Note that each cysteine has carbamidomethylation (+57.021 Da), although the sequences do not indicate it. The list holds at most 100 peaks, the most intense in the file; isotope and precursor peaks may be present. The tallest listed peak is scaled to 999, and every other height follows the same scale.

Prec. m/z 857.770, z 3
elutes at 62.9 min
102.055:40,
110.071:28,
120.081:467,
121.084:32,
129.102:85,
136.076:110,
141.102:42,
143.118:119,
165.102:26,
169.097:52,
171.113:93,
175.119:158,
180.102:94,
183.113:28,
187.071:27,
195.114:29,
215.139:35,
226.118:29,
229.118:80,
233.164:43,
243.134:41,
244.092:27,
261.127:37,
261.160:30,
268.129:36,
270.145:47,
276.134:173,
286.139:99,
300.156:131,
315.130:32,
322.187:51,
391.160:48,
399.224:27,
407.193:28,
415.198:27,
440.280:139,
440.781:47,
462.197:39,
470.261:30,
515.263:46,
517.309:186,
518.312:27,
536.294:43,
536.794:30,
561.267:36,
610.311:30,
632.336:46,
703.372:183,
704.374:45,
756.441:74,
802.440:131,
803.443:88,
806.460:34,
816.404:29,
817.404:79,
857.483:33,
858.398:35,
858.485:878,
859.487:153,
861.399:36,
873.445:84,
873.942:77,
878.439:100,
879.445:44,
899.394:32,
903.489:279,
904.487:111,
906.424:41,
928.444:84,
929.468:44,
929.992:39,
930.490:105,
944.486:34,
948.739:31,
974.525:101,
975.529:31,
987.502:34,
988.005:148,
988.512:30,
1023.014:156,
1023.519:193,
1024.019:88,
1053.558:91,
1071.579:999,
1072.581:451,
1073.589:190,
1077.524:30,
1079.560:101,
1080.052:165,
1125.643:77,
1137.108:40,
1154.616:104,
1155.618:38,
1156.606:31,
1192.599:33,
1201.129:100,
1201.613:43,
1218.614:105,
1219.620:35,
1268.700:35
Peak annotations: 175.12 -> y1 +R, 517.31 -> y5, 632.34 -> y6 +D, 703.37 -> y7 +A, 802.44 -> y8 +V, 903.49 -> y9 +T, 974.53 -> y10 +A, 1071.58 -> y11 +P, 536.29 -> y11 2+, 1218.61 -> y12 +M(+15.99), 276.13 -> b2 +FQ, 391.16 -> b3 +D, 462.20 -> b4 +A, 561.27 -> b5 +V, 1154.62 -> y12-CH4SO, 928.44 -> b9-H2O, 141.10 -> internal PA-CO, 143.12 -> internal AV-CO, 169.10 -> internal PA, 171.11 -> internal AV, 187.07 -> internal DA, 233.16 -> internal FI-CO, 244.09 -> internal QD, 261.13 -> internal IM(+15.99), 261.16 -> internal FI, 270.15 -> internal PAT, 286.14 -> internal DAV, 315.13 -> internal QDA, 399.22 -> internal DAVL, 120.08 -> imm. F, 121.08 -> imm. F 13C, 518.31 -> y5 13C, 536.79 -> y11 2+ 13C, 704.37 -> y7 13C, 803.44 -> y8 13C, 904.49 -> y9 13C, 975.53 -> y10 13C, 1072.58 -> y11 13C, 1073.59 -> y11 13C2, 1155.62 -> y12-CH4SO 13C, 1219.62 -> y12 13C
Candidate: FQDAVLANSFFIM(+15.99)PATVADATAVR (confidence 0.99)
Modified residues: oxidation on M13; Formula: C116H179N29O35S; Species: Homo sapiens

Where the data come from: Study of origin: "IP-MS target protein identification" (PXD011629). The sample: material: SDS-PAGE gel band of immunoprecipitate; treatment: immunoprecipitation with monoclonal antibody; extract: antibody pull-down, in-gel digest. Protease: trypsin. The fragmentation method was HCD.